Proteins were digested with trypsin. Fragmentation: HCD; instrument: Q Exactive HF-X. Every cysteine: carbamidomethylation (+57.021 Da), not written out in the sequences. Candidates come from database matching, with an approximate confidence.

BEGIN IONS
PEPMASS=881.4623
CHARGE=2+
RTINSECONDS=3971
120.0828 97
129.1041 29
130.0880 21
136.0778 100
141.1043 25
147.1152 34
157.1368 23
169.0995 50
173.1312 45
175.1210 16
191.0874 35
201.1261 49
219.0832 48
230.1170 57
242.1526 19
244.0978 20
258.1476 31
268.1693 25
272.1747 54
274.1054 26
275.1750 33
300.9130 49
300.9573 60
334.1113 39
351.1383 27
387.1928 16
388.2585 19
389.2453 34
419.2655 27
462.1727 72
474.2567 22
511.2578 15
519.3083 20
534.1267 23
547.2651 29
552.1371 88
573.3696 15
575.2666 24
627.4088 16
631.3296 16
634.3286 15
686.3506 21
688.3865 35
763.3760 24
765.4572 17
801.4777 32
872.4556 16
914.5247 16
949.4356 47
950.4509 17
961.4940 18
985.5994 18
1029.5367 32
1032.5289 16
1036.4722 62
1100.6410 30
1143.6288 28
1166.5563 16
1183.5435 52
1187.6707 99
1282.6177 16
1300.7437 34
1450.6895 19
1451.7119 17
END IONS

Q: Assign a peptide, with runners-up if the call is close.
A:
1. M[Oxidation]ADQISDAILDAILEK	0.99

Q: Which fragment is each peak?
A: 129.1041 (y1-H2O), 130.0880 (y1-NH3), 147.1152 (y1), 191.0874 (a2), 219.0832 (b2), 258.1476 (y2-H2O), 274.1054 (int SDA), 334.1113 (b3), 387.1928 (int ISDA), 389.2453 (y3), 462.1727 (b4), 511.2578 (b5-CH4SO), 573.3696 (y5), 801.4777 (y7), 872.4556 (precursor-H2O++), 985.5994 (y9), 1100.6410 (y10), 1187.6707 (y11), 1300.7437 (y12)